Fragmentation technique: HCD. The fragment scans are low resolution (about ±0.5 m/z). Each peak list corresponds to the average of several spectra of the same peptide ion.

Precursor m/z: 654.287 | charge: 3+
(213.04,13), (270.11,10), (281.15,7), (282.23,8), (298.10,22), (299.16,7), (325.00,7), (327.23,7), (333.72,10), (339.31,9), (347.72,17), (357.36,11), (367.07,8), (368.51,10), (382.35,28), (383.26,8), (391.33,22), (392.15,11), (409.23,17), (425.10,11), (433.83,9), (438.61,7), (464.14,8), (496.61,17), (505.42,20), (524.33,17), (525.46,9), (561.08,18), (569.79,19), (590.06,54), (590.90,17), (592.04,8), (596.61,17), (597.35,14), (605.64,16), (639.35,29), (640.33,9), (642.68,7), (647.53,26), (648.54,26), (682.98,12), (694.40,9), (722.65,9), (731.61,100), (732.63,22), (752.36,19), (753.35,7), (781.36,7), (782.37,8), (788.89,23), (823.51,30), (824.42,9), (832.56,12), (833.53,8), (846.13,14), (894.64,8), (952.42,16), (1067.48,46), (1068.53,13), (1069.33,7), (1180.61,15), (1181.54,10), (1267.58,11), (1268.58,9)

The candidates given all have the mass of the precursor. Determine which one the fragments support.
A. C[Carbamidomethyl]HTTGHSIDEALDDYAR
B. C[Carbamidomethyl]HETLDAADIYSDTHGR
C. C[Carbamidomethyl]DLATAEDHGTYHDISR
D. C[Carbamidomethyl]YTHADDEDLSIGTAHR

Which one? A, C[Carbamidomethyl]HTTGHSIDEALDDYAR.

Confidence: near certain
Peak annotations: a2 at 270.11 | b2 at 298.10 | b6²⁺ at 347.72 | b7²⁺ at 391.33 | y3 at 409.23 | b9²⁺ at 505.42 | y4 at 524.33 | b10²⁺ at 569.79 | y5 at 639.35 | y5 13C at 640.33 | precursor-H2O³⁺ at 648.54 | y13²⁺ at 731.61 | y6 at 752.36 | b7 at 781.36 | y7 at 823.51 | y7 13C at 824.42 | y15²⁺ at 832.56 | y8 at 952.42 | y9 at 1067.48 | y9 13C at 1068.53 | y10 at 1180.61 | y10 13C at 1181.54 | y11 at 1267.58 | y11 13C at 1268.58